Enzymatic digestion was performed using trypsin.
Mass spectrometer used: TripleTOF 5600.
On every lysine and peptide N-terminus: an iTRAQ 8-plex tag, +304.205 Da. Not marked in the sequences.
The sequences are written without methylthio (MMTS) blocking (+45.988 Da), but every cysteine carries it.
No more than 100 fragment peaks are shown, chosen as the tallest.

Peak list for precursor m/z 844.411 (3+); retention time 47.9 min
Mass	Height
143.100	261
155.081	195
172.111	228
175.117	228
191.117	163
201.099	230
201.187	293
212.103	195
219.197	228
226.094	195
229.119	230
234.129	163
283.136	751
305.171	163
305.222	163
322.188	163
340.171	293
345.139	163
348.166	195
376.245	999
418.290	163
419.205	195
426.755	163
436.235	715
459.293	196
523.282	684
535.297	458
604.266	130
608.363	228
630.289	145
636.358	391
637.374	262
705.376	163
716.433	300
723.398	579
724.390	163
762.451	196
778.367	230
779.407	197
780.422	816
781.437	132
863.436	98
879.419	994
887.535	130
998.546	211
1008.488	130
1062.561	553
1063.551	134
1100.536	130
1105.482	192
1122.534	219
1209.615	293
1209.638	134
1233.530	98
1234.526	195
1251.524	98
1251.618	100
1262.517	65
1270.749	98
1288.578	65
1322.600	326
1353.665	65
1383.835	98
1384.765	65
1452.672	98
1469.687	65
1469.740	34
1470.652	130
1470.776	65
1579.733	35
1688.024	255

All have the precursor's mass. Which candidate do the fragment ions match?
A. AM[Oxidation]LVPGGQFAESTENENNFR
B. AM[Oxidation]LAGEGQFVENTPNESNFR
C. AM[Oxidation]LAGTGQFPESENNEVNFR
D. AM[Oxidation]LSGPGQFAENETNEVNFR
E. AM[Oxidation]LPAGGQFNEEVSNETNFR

D

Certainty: 0.99
What each peak is:
ion	m/z
y1	175.117
y2	322.188
y3	436.235
y4	535.297
y7	879.419
y8	1008.488
y9	1122.534
y11	1322.600
y12	1469.687
b1	376.245
b2	523.282
b3	636.358
b4	723.398
b5	780.422
b8	1062.561
b9	1209.615
y3-NH3	419.205
y9-NH3	1105.482
y10-H2O	1233.530
y10-NH3	1234.526
y13-H2O	1579.733
a3	608.363
int. GP	155.081
int. GPG	212.103
int. EV	229.119
int. NET	345.139
int. PGQFAE	630.289